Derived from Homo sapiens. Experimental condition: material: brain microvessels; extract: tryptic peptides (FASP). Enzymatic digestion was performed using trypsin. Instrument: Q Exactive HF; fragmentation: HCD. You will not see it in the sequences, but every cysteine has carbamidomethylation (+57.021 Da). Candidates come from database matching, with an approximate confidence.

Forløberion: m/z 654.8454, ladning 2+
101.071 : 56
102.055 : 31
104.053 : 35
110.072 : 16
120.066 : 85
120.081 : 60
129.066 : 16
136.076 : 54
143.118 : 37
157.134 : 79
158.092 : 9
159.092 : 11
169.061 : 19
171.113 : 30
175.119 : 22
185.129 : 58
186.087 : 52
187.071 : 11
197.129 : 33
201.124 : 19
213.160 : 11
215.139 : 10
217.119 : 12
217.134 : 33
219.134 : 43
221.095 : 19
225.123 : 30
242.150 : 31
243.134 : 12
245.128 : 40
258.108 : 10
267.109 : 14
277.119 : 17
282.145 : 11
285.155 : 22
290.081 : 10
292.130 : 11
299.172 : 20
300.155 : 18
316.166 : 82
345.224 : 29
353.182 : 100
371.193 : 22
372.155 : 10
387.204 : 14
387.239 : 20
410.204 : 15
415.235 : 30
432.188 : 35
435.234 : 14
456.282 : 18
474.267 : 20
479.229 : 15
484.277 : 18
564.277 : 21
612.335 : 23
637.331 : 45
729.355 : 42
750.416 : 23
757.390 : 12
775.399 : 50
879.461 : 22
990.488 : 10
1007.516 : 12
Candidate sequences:
* ALEGLQYPFAVT (0.99)
Mods: none
Mass error: +0.1 ppm
Explained intensity: 50%
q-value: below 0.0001
From protein: Nidogen-1 (NID1, P14543)
Protein's organism: Homo sapiens
Peptide ends: one end was not made by the enzyme
Fragment matches:
353.182 → b4-H2O
120.066 → y1
316.166 → int PFA
157.134 → a2
120.081 → immonium F
185.129 → b2
101.071 → immonium Q
136.076 → immonium Y
775.399 → b7
219.134 → y2
102.055 → y1-H2O
415.235 → int PFAV
612.335 → b6
371.193 → b4
299.172 → int GLQ
201.124 → y2-H2O
484.277 → b5
300.155 → int LEG
456.282 → a5
479.229 → int YPFA
757.390 → b7-H2O
282.145 → int LEG-H2O